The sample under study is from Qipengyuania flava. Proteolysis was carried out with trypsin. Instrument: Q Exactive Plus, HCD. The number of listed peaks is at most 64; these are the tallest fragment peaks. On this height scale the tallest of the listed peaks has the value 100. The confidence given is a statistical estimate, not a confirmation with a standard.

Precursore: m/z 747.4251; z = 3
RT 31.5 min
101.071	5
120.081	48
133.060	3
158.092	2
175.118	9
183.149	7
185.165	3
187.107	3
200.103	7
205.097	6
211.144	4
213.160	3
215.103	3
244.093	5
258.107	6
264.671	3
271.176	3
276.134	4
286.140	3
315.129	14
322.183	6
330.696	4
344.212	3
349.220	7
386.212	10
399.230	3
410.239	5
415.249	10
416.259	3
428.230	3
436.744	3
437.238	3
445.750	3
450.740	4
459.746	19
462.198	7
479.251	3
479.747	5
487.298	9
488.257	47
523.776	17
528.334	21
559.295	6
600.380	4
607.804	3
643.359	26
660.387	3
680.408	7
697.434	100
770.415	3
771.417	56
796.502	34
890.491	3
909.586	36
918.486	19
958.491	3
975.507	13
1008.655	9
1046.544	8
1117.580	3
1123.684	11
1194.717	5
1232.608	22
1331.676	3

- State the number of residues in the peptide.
  It contains 19 residues.

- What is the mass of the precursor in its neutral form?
  (m/z − 1.00728) × 3 = 2239.253 Da.

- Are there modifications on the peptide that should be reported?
  Yes. The peptide carries the following: a TMT 6/10/11-plex tag on the N-terminus.

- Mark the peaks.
  175.118 is y1 +R; 416.259 is y3 +QL; 487.298 is y4 +A; 600.380 is y5 +I; 697.434 is y6 +P; 349.220 is y6(2+); 796.502 is y7 +V; 909.586 is y8 +L; 1008.655 is y9 +V; 1123.684 is y10 +D; 1194.717 is y11 +A; 344.212 is b1 +[TMT6plex]-N; 415.249 is b2 +A; 528.334 is b3 +L; 643.359 is b4 +D; 771.417 is b5 +Q; 918.486 is b6 +F; 975.507 is b7 +G; 1046.544 is b8 +A; 1117.580 is b9 +A; 1232.608 is b10 +D; 1331.676 is b11 +V; 158.092 is y1-NH3; 271.176 is y2-NH3; 399.230 is y3-NH3; 680.408 is y6-NH3; 890.491 is a6; 183.149 is int(PI-CO); 185.165 is int(VL-CO); 187.107 is int(DV-CO); 200.103 is int(AQ); 205.097 is int(FG); 211.144 is int(PI); 213.160 is int(VL); 215.103 is int(DV); 244.093 is int(DQ); 258.107 is int(AAD); 276.134 is int(QF); 286.140 is int(ADV); 315.129 is int(GAAD); 410.239 is int(PIAQ); 101.071 is Q immonium; 120.081 is F immonium

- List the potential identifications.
  [TMT6plex]-NALDQFGAADVLVPIAQLR
P(correct): 99%